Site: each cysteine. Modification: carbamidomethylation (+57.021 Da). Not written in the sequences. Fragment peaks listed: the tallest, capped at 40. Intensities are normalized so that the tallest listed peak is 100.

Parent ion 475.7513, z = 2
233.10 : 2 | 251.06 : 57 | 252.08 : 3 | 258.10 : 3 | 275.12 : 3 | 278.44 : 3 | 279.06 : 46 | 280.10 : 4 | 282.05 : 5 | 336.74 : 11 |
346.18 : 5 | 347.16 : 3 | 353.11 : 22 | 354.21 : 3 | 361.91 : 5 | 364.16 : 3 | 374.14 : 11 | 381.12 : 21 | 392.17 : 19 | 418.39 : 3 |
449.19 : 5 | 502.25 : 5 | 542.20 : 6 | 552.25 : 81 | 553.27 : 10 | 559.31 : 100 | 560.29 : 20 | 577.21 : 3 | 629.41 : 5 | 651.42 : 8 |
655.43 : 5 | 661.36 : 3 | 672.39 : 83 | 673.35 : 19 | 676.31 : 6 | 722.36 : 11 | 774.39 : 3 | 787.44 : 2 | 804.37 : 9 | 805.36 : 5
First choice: DYLGQVQK
Confidence: confident
Modifications: none
Explained intensity: 68%
Cleavages seen: 7 of 7
From protein: Ribosome releasing factor (frr, Q600A5)
Species: Mesomycoplasma hyopneumoniae
Assigned peaks:
233.10 : 2 (none) | 251.06 : 57 (a2) | 252.08 : 3 (none) | 258.10 : 3 (y2-NH3) | 275.12 : 3 (y2) | 278.44 : 3 (none) | 279.06 : 46 (b2) | 280.10 : 4 (none) | 282.05 : 5 (none) | 336.74 : 11 (y6 2+) |
346.18 : 5 (none) | 347.16 : 3 (none) | 353.11 : 22 (none) | 354.21 : 3 (none) | 361.91 : 5 (none) | 364.16 : 3 (a3) | 374.14 : 11 (b3-H2O or y3) | 381.12 : 21 (none) | 392.17 : 19 (b3) | 418.39 : 3 (y7 2+) |
449.19 : 5 (b4) | 502.25 : 5 (y4) | 542.20 : 6 (y5-NH3) | 552.25 : 81 (none) | 553.27 : 10 (none) | 559.31 : 100 (y5) | 560.29 : 20 (y5 13C) | 577.21 : 3 (b5) | 629.41 : 5 (none) | 651.42 : 8 (none) |
655.43 : 5 (y6-NH3) | 661.36 : 3 (none) | 672.39 : 83 (y6) | 673.35 : 19 (y6 13C) | 676.31 : 6 (b6) | 722.36 : 11 (none) | 774.39 : 3 (none) | 787.44 : 2 (b7-NH3) | 804.37 : 9 (b7) | 805.36 : 5 (b7 13C)

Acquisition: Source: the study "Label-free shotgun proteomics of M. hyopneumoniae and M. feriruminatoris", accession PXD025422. Species in the dataset: Mesomycoplasma hyopneumoniae 232 and Mycoplasma feriruminatoris. Whole-proteome label-free shotgun comparison of a slow-growing mycoplasma (M. hyopneumoniae) and a fast-growing one (M. feriruminatoris) to study proteome features linked to growth rate. Cells of each species were grown in their own medium, lysed with urea or SDS buffer, with two biological replicates per condition and species. Experimental condition: strain: 232; material: cells; medium: Hayflick medium without glucose with 0.5% sodium pyruvate; time: 48 h growth. The peptides come from proteins digested with trypsin. MS/MS on LTQ Orbitrap Velos, fragmentation by CID. Fragments were measured at unit resolution, so match them within 0.5 m/z.